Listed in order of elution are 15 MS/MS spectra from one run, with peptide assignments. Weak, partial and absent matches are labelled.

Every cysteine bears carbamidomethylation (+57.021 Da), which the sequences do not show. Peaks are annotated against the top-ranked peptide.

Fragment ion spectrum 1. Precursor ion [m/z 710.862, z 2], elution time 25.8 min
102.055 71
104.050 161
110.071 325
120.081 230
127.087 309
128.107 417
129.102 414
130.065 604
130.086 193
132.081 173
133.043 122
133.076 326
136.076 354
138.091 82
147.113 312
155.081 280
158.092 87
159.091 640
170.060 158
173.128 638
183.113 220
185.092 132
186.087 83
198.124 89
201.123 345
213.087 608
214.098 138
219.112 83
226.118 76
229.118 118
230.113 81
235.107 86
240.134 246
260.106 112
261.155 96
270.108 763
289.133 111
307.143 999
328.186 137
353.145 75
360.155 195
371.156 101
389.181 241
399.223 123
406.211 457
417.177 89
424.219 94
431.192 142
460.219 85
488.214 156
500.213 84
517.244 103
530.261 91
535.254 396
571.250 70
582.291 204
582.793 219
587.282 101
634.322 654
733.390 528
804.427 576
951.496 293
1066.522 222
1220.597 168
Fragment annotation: 102.055 = imm E | 120.081 = imm F | 127.087 = int(GP-CO) | 129.102 = y1-H2O | 130.086 = y1-NH3 | 133.043 = imm C(cam) | 147.113 = y1 | 155.081 = int(GP) | 173.128 = a2 | 183.113 = b2-H2O | 185.092 = int(PD-CO) | 201.123 = b2 | 213.087 = int(PD) | 219.112 = int(FA) | 229.118 = int(VE) | 240.134 = b3-H2O | 260.106 = int(VC) | 270.108 = int(GPD) | 289.133 = y2-H2O | 307.143 = y2 | 328.186 = int(VVE) | 360.155 = int(PDF) | 371.156 = int(TGPD) | 389.181 = y3-NH3 | 399.223 = int(AVVE) | 406.211 = y3 | 417.177 = int(GPDF) | 431.192 = int(PDFA) | 488.214 = int(VEVC) | 517.244 = y4-H2O | 530.261 = int(PDFAV) | 535.254 = y4 | 582.291 = y10^2+ | 582.793 = y10^2+ iso1 | 634.322 = y5 | 733.390 = y6 | 804.427 = y7 | 951.496 = y8 | 1066.522 = y9 | 1220.597 = y11
Putative IDs:
1. VTGPDFAVVEVCK | 99%

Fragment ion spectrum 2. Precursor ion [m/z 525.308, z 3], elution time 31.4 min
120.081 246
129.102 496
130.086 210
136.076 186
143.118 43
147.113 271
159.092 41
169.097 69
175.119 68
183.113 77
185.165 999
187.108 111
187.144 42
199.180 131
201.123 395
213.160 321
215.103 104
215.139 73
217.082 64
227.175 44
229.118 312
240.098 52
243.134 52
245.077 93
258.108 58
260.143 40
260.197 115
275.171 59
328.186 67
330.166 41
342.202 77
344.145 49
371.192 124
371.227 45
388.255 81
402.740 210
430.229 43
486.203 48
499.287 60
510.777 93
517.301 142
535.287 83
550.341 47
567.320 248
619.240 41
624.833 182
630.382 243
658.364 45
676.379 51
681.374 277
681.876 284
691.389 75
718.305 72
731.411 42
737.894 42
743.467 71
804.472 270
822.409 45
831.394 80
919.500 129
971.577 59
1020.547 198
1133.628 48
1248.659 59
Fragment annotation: no ion series assigned
Putative IDs: not identified

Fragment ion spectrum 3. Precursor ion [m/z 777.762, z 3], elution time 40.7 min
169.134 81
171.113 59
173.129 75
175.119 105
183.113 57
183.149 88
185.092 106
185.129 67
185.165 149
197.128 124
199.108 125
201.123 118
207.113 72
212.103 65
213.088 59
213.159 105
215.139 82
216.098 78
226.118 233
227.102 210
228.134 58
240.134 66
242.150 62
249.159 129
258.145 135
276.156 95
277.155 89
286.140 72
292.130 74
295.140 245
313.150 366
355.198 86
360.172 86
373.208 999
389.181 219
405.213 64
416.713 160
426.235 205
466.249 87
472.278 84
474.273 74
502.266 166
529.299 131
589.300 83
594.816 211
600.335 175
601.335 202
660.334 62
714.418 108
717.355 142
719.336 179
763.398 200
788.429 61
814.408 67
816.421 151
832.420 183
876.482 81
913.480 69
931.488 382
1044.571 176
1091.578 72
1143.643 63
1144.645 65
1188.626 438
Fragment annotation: 169.134 = int(VP-CO) | 185.092 = int(PS) | 185.165 = int(LV-CO) | 197.128 = int(VP) | 199.108 = int(PE-CO) | 213.159 = int(LV) | 216.098 = int(SQ) | 226.118 = int(PQ) | 227.102 = int(PE) | 228.134 = int(AGV) | 242.150 = int(QL) | 249.159 = int(YL-CO) | 258.145 = y2-H2O | 276.156 = y2 | 277.155 = int(YL) | 292.130 = int(QY) | 313.150 = b3-H2O | 355.198 = y3-H2O | 360.172 = b6^2+ | 373.208 = y3 | 389.181 = int(PQY) | 405.213 = int(QYL) | 416.713 = b7^2+ | 426.235 = int(PSQL) | 466.249 = b8^2+ | 472.278 = y4 | 502.266 = int(PQYL) | 529.299 = y5 | 589.300 = int(PSQLY) | 594.816 = y11^2+ | 600.335 = y6 | 601.335 = int(PQYLV) | 660.334 = int(PSQLYA) | 714.418 = int(PQYLVL) | 719.336 = b6 | 763.398 = y7 | 814.408 = b7-H2O | 832.420 = b7 | 876.482 = y8 | 913.480 = b8-H2O | 931.488 = b8 | 1044.571 = b9 | 1091.578 = y10 | 1143.643 = b10 | 1144.645 = b10 iso1 | 1188.626 = y11
Putative IDs:
1. DSKPQYLVLVPSQLYAGVPEK | 99%

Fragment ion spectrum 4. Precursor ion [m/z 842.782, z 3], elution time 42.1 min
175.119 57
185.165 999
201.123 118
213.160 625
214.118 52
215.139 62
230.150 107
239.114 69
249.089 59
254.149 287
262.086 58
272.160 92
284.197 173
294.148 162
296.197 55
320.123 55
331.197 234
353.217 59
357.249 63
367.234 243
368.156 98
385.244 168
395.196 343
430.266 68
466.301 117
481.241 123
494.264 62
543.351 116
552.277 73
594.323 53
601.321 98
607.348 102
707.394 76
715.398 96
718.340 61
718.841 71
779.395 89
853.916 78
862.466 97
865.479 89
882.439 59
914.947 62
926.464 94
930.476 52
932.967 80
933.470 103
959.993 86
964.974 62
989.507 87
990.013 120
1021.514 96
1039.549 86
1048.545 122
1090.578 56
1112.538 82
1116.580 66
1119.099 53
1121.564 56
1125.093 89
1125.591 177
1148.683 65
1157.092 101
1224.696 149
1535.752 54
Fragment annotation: 185.165 = a2 | 201.123 = int(TV) | 213.160 = b2 | 215.139 = int(IT) | 230.150 = y2-CH4SO | 239.114 = int(TH) | 249.089 = int(TM(+15.99)) | 254.149 = int(VAT-H2O) | 272.160 = int(VAT) | 284.197 = b3 | 294.148 = y2 | 320.123 = int(FGD) | 331.197 = y3-CH4SO | 357.249 = a4 | 367.234 = b4-H2O | 368.156 = int(THE) | 385.244 = b4 | 395.196 = y3 | 430.266 = y4-CH4SO | 466.301 = b5-H2O | 481.241 = int(ITHE) | 494.264 = y4 | 543.351 = y5-CH4SO | 607.348 = y5 | 707.394 = b13^2+ | 715.398 = y7-CH4SO | 779.395 = y7 | 862.466 = y8-CH4SO | 926.464 = y8 | 932.967 = y16-CH4SO^2+ | 933.470 = y16-CH4SO^2+ iso1 | 959.993 = b17^2+ | 964.974 = y16^2+ | 989.507 = y17-CH4SO^2+ | 990.013 = y17-CH4SO^2+ iso1 | 1021.514 = y17^2+ | 1048.545 = y9-CH4SO | 1112.538 = y9 | 1121.564 = y19^2+ | 1125.093 = y20-CH4SO^2+ | 1125.591 = y20-CH4SO^2+ iso1 | 1157.092 = y20^2+
Putative IDs:
1. LVATVITHELAHQWFGDLVTM(+15.99)K as its M+1 isotope | 99%

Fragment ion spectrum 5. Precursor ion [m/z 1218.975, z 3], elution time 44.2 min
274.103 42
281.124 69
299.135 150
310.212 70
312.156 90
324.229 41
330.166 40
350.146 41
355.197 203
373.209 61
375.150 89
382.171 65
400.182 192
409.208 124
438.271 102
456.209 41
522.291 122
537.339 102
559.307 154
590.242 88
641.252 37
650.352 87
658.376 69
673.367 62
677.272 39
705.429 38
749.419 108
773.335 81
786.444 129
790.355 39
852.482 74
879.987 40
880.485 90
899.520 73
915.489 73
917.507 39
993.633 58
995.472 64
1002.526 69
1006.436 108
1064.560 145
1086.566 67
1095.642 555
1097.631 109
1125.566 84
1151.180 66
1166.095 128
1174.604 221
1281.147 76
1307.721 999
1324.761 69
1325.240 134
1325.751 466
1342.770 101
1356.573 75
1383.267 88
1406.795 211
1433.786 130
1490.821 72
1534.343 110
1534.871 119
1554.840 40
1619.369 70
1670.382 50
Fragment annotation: 274.103 = int(TGD) | 299.135 = b3-H2O | 310.212 = int(PVI) | 312.156 = int(VPD) | 324.229 = int(PLI) | 330.166 = int(LTD) | 350.146 = int(PDH) | 355.197 = y3-H2O | 373.209 = y3 | 375.150 = int(TTGD) | 400.182 = b4-H2O | 409.208 = int(VPDP) | 438.271 = int(PVIQ) | 522.291 = int(PDPVI) | 537.339 = int(PVIQV) | 559.307 = y5 | 590.242 = b6 | 650.352 = int(PDPVIQ) | 658.376 = y6 | 673.367 = int(PDHPLI) | 677.272 = b7 | 773.335 = b8-NH3 | 786.444 = y7 | 790.355 = b8 | 899.520 = y8 | 995.472 = b19-H2O^2+ | 1006.436 = b10 | 1095.642 = y10 | 1166.095 = b22-NH3^2+ | 1174.604 = b22^2+ | 1307.721 = y12 | 1325.240 = y24^2+ | 1406.795 = y13 | 1534.871 = y14 | 1619.369 = y30^2+
Putative IDs:
1. NTTTGDSLTDPDHPLILESLKVPDPVIQVSVEPK | 90%

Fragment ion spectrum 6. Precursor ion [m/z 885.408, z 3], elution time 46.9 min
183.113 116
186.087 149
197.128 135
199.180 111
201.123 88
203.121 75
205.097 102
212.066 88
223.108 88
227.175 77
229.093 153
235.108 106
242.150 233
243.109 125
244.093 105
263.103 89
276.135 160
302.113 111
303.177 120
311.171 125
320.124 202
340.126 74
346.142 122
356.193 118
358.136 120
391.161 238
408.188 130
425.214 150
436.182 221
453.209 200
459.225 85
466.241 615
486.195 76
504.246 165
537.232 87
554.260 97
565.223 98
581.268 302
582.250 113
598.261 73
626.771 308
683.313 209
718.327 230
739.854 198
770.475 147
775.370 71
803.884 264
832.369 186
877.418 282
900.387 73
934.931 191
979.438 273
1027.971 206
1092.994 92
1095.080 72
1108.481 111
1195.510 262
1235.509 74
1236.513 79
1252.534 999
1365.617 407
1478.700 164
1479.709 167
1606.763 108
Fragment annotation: 186.087 = int(AN) | 199.180 = int(LL-CO) | 205.097 = int(FG) | 227.175 = int(LL) | 229.093 = int(NN) | 235.108 = int(DF-CO) | 242.150 = b3 | 243.109 = int(GAN) | 244.093 = int(NE) | 263.103 = int(DF) | 276.135 = int(FGA) | 302.113 = int(WD) | 303.177 = y2 | 320.124 = int(DFG) | 340.126 = int(NNE-H2O) | 356.193 = b4 | 358.136 = int(NNE) | 391.161 = int(EFN) | 453.209 = b5-NH3 | 466.241 = y3 | 581.268 = y4 | 582.250 = b6-NH3 | 598.261 = y9^2+ | 626.771 = y10^2+ | 683.313 = y11^2+ | 718.327 = y5 | 739.854 = y12^2+ | 775.370 = y13^2+ | 803.884 = y14^2+ | 832.369 = y6 | 877.418 = y15^2+ | 900.387 = b8 | 934.931 = y16^2+ | 979.438 = y7 | 1027.971 = y17^2+ | 1108.481 = y8 | 1195.510 = y9 | 1235.509 = y10-NH3 | 1236.513 = y10-NH3 iso1 | 1252.534 = y10 | 1365.617 = y11 | 1478.700 = y12 | 1479.709 = y12 iso1 | 1606.763 = y14
Putative IDs:
1. LGANNEWDFGALLGSEFNHDYQR as its M+1 isotope | 99%

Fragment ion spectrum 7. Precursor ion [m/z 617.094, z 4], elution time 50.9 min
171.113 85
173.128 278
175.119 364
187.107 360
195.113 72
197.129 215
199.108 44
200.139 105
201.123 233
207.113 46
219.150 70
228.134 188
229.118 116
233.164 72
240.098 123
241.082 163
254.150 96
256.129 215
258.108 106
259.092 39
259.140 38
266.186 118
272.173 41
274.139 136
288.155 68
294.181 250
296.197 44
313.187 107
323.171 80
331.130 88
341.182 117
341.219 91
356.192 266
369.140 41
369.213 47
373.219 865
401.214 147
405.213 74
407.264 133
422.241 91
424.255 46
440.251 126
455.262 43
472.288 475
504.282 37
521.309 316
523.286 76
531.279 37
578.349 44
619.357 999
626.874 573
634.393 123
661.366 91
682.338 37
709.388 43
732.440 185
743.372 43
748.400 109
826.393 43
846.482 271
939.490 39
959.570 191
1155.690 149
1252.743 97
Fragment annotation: 171.113 = int(PT-CO) | 173.128 = int(SI-CO) | 175.119 = y1 | 187.107 = b2 | 195.113 = int(PP) | 197.129 = int(PV) | 199.108 = int(PT) | 201.123 = int(SI) | 228.134 = y4-NH3^2+ | 229.118 = int(VE) | 240.098 = int(EQ-H2O) | 241.082 = int(EE-H2O) | 254.150 = int(GPV) | 256.129 = b3-H2O | 258.108 = int(EQ) | 259.092 = int(EE) | 259.140 = y2-NH3 | 274.139 = b3 | 288.155 = int(SIS) | 294.181 = int(PPV) | 296.197 = int(PVV) | 323.171 = int(QPP) | 341.182 = int(SGPV) | 341.219 = int(LNI) | 356.192 = y3-NH3 | 369.213 = b4-H2O | 373.219 = y3 | 407.264 = int(PPVL) | 422.241 = int(QPPV) | 424.255 = int(PVLN) | 455.262 = y4-NH3 | 472.288 = y4 | 521.309 = y9-NH3^2+ | 531.279 = b6 | 578.349 = y10^2+ | 619.357 = y5 | 626.874 = y11^2+ | 634.393 = int(PPVLNI) | 682.338 = int(PVVEEQ) | 709.388 = b8-H2O | 732.440 = y6 | 846.482 = y7 | 959.570 = y8 | 1155.690 = y10 | 1252.743 = y11
Putative IDs:
1. SVSISGPVVEEQPPVLNIFVPTR as its M+1 isotope | 99%

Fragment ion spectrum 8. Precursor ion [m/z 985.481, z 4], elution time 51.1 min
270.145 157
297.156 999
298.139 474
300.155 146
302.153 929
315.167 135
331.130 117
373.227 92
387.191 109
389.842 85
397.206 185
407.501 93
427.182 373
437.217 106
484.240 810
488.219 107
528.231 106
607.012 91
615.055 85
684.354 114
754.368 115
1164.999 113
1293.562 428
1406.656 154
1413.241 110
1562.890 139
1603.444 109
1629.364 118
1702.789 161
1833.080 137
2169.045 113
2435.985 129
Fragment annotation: 270.145 = int(TPA) | 297.156 = int(PAQ) | 298.139 = int(PAE) | 300.155 = int(DAL) | 302.153 = b3 | 315.167 = int(VNT) | 397.206 = y3 | 427.182 = int(PAEE) | 484.240 = y4 | 684.354 = y6 | 1293.562 = y11 | 1406.656 = y12 | 1702.789 = y15
Putative IDs:
1. VMAVDALASSHPLTTPAEEVNTPAQISEMFDSISYSK as its M+2 isotope | 55%

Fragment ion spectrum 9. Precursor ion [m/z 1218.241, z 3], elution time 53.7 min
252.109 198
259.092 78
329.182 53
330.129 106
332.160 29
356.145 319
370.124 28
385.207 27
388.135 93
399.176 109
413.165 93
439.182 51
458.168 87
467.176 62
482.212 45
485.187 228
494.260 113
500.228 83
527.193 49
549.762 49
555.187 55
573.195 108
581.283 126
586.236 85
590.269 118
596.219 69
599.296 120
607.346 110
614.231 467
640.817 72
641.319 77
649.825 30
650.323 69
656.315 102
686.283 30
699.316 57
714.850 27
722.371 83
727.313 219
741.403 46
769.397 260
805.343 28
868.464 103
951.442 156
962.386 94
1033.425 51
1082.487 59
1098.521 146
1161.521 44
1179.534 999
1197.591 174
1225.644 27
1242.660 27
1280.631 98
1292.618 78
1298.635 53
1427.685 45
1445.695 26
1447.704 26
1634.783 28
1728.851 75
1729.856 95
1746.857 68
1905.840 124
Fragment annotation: 252.109 = b2 | 259.092 = int(EE) | 329.182 = y3-H2O | 330.129 = int(VDD) | 356.145 = int(PEE) | 370.124 = int(EEE-H2O) | 385.207 = b7^2+ | 388.135 = int(EEE) | 399.176 = b3 | 458.168 = int(PMGGD) | 482.212 = b4-H2O | 485.187 = int(PEEE) | 494.260 = y4 | 500.228 = b4 | 549.762 = b10^2+ | 573.195 = int(PMGGDD) | 581.283 = b5-H2O | 590.269 = y11^2+ | 599.296 = b5 | 607.346 = y5 | 614.231 = int(PEEEE) | 640.817 = b12-H2O^2+ | 641.319 = b12-H2O^2+ iso1 | 649.825 = b12^2+ | 650.323 = b12^2+ iso1 | 656.315 = b6 | 714.850 = b13-NH3^2+ | 722.371 = y6 | 727.313 = int(PEEEEI) | 741.403 = a7 | 769.397 = b7 | 868.464 = b8 | 951.442 = y9 | 1082.487 = y10 | 1098.521 = b10 | 1161.521 = y11-H2O | 1179.534 = y11 | 1197.591 = b11 | 1280.631 = b12-H2O | 1292.618 = y12 | 1298.635 = b12 | 1427.685 = b13-H2O | 1445.695 = b13 | 1728.851 = b16-H2O | 1729.856 = b16-NH3 | 1746.857 = b16 | 1905.840 = y17
Putative IDs:
1. NHFTVGIVDDVTFTSLPEEEEIPMGGDDLFEAK as its M+1 isotope | 99%

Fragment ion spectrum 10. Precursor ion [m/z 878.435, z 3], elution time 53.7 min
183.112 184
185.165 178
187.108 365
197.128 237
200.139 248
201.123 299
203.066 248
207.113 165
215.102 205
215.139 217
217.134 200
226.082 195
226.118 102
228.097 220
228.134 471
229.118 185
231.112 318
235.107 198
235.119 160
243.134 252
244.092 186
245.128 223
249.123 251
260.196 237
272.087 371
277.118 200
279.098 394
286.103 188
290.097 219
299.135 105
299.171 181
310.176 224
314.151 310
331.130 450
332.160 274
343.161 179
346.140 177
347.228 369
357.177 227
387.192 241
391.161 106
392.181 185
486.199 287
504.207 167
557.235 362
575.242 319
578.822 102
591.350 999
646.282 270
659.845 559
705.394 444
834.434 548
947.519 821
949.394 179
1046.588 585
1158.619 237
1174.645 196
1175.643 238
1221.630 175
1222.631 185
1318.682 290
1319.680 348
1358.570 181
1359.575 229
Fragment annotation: 249.123 = a2 | 260.196 = y2 | 277.118 = b2 | 314.151 = int(PFS-H2O) | 332.160 = int(PFS) | 343.161 = int(DVQ) | 346.140 = b3-H2O | 347.228 = y3 | 357.177 = int(IEN) | 392.181 = int(LYD) | 504.207 = b5-H2O | 575.242 = b6-H2O | 578.822 = y10-H2O^2+ | 591.350 = y5 | 646.282 = b7-H2O | 705.394 = y6 | 834.434 = y7 | 947.519 = y8 | 949.394 = b10-H2O | 1046.588 = y9 | 1174.645 = y10 | 1175.643 = y10 iso1 | 1358.570 = b13 | 1359.575 = b13 iso1
Putative IDs:
1. EFSGTAASDTLYDVQVIENPFSIK as its M+2 isotope | 90%

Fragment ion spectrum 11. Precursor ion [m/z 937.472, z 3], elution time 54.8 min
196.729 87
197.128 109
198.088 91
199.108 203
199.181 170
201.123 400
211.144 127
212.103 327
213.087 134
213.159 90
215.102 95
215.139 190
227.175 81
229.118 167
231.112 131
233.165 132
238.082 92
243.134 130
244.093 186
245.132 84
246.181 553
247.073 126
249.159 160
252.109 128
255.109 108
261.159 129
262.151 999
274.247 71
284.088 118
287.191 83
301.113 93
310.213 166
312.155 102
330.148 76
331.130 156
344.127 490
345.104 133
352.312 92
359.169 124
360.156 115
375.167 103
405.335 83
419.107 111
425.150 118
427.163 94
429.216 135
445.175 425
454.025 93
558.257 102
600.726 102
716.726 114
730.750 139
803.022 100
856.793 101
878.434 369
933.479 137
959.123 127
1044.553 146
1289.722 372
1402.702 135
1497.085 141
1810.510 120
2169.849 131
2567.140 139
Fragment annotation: 199.108 = b2 | 246.181 = y2 | 330.148 = b3 | 427.163 = b4-H2O | 445.175 = b4 | 558.257 = b5 | 1289.722 = y12
Putative IDs:
1. TPMDIFICTYFMPAAPRPELPDVK as its M+1 isotope | 80%

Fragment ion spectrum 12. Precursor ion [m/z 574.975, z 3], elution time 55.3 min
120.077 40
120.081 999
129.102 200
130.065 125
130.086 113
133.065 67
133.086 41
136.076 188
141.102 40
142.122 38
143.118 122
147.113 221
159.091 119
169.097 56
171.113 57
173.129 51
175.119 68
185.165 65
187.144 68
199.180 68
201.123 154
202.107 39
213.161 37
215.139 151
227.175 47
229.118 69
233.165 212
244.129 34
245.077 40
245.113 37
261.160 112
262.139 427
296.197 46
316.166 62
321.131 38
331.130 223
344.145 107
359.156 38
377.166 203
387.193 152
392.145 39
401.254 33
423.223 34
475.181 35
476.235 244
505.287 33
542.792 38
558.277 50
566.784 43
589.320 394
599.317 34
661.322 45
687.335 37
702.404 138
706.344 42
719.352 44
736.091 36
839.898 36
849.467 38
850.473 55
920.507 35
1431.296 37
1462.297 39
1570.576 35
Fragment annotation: 120.081 = imm F | 129.102 = y1-H2O | 130.086 = y1-NH3 | 141.102 = int(PA-CO) | 147.113 = y1 | 169.097 = int(PA) | 173.129 = int(TV-CO) | 185.165 = int(LV-CO) | 187.144 = a2 | 199.180 = int(IL-CO) | 201.123 = int(TV) | 213.161 = int(LV) | 215.139 = b2 | 227.175 = int(IL) | 229.118 = int(VE) | 233.165 = int(FI-CO) | 244.129 = y2-H2O | 245.077 = int(ED) | 245.113 = y2-NH3 | 261.160 = int(FI) | 262.139 = y2 | 296.197 = b3-H2O | 316.166 = int(FPA) | 344.145 = int(VED) | 359.156 = y3-H2O | 377.166 = y3 | 392.145 = int(EDF) | 476.235 = y4 | 558.277 = b5 | 589.320 = y5 | 687.335 = b6-H2O | 702.404 = y6 | 849.467 = y7 | 850.473 = y7 iso1 | 920.507 = y8
Putative IDs:
1. ITVEDFPAFILVDDK as its M+1 isotope | 99%

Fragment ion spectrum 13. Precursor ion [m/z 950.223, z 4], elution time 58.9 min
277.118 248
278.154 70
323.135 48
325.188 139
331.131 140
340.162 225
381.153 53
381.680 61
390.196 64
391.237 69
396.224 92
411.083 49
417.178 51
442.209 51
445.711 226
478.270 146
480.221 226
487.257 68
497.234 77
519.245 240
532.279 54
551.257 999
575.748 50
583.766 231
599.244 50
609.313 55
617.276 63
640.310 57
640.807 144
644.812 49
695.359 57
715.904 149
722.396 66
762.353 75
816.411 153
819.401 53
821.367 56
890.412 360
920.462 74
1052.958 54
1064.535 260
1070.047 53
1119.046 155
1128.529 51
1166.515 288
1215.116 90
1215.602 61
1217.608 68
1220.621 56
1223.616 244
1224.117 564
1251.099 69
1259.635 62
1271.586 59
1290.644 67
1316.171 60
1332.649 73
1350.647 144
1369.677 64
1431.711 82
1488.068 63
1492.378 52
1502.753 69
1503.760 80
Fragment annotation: 277.118 = int(FE) | 278.154 = y2 | 340.162 = int(PNQ) | 381.153 = b3 | 381.680 = b7^2+ | 391.237 = y3 | 445.711 = b8^2+ | 478.270 = y4 | 480.221 = b4 | 487.257 = int(PIFE) | 519.245 = b9^2+ | 532.279 = y9-NH3^2+ | 551.257 = b5 | 583.766 = b10^2+ | 609.313 = y5 | 640.310 = b11^2+ | 640.807 = b11^2+ iso1 | 722.396 = y6 | 762.353 = b7 | 816.411 = y21^3+ | 890.412 = b8 | 1119.046 = y19^2+ | 1166.515 = b10 | 1215.116 = y21-H2O^2+ | 1215.602 = y21-NH3^2+ | 1217.608 = y10 | 1224.117 = y21^2+ | 1251.099 = y22-NH3^2+ | 1259.635 = y22^2+ | 1316.171 = y23^2+ | 1332.649 = y11 | 1350.647 = b12 | 1431.711 = y12 | 1502.753 = y13 | 1503.760 = y13 iso1
Putative IDs:
1. HNEVAPNQFELAPIFEETN(+0.98)LAVDHNMLLMSLMK as its M+1 isotope | 55%
2. HNEVAPNQFELAPIFEETNLAVDHNMLLMSLMK as its M+2 isotope | 30%
The 1 Da shift has two readings: isotope or deamidation.

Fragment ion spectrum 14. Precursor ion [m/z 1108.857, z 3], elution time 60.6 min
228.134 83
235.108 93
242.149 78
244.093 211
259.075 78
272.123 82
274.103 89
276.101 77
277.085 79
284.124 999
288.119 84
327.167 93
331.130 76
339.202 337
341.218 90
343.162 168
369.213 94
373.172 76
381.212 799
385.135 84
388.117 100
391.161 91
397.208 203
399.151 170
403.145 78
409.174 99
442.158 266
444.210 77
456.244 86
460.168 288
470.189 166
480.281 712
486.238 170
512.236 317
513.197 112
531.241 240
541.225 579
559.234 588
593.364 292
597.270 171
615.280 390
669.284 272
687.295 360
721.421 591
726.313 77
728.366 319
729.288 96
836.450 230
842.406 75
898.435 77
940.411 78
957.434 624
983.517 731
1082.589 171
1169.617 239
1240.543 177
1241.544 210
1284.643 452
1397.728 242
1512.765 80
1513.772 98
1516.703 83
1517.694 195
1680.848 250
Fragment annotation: 228.134 = int(VQ) | 235.108 = int(YA) | 242.149 = int(IQ) | 244.093 = int(DGA) | 259.075 = int(M(+15.99)E-H2O) | 272.123 = int(DGV) | 274.103 = int(TDG) | 276.101 = int(QM(+15.99)) | 277.085 = int(M(+15.99)E) | 284.124 = int(DPA) | 288.119 = b3 | 339.202 = int(QPI) | 341.218 = int(GAIV) | 373.172 = int(TDGV) | 381.212 = y3 | 385.135 = b4-H2O | 391.161 = int(FDGA) | 397.208 = int(PADI) | 399.151 = int(N(+0.98)DPA) | 403.145 = b4 | 442.158 = b5-H2O | 460.168 = b5 | 480.281 = y4 | 486.238 = int(PIQM(+15.99)) | 512.236 = int(PADID) | 531.241 = a6 | 541.225 = b6-H2O | 559.234 = b6 | 593.364 = y5 | 615.280 = int(PIQM(+15.99)E) | 669.284 = b7-H2O | 687.295 = b7 | 721.421 = y7 | 728.366 = int(PIQM(+15.99)EI) | 836.450 = y8 | 898.435 = y17^2+ | 983.517 = y9 | 1082.589 = y10 | 1169.617 = y11 | 1284.643 = y12 | 1397.728 = y13 | 1512.765 = y14 | 1513.772 = y14 iso1 | 1680.848 = y16
Putative IDs:
1. DATDGVQPIQM(+15.99)EIN(+0.98)DPADIDSVFDGAIVYAK | 45%
2. DATDGVQPIQM(+15.99)EINDPADIDSVFDGAIVYAK as its M+1 isotope | 30%
3. DATDGVQPIQ(+0.98)M(+15.99)EINDPADIDSVFDGAIVYAK | 15%
The 1 Da shift has two readings: isotope or deamidation.

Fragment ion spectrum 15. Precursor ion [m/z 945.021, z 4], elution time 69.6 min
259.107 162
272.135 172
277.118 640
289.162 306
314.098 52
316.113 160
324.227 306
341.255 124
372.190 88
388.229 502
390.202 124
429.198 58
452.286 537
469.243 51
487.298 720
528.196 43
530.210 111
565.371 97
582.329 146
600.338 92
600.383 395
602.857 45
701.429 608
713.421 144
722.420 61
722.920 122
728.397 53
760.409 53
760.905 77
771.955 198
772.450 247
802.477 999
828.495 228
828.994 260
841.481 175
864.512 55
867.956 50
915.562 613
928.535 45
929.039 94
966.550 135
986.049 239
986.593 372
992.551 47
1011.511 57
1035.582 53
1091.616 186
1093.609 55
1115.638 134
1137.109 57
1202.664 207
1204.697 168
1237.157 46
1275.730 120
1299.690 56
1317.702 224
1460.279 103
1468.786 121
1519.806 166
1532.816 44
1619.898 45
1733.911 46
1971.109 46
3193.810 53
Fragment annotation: 259.107 = b2-H2O | 272.135 = y2-NH3 | 277.118 = b2 | 289.162 = y2 | 316.113 = int(AED) | 324.227 = int(LPI) | 372.190 = b3-H2O | 388.229 = y3 | 390.202 = b3 | 429.198 = int(IAED) | 452.286 = int(PILQ) | 469.243 = b4-H2O | 487.298 = y4 | 582.329 = b5-H2O | 600.338 = b5 | 600.383 = y5 | 701.429 = y6 | 713.421 = b6 | 802.477 = y7 | 841.481 = b7 | 915.562 = y8 | 966.550 = b18^2+ | 986.593 = y9 | 992.551 = b9-NH3 | 1115.638 = y10 | 1202.664 = y11 | 1299.690 = y12-H2O | 1317.702 = y12
Putative IDs:
1. EFLPILQPAAESGRPLLVIAEDVDSEALTTLVVNR as its M+1 isotope | 99%

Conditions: Proteins were digested with trypsin. How were the spectra acquired? On Q Exactive, using HCD.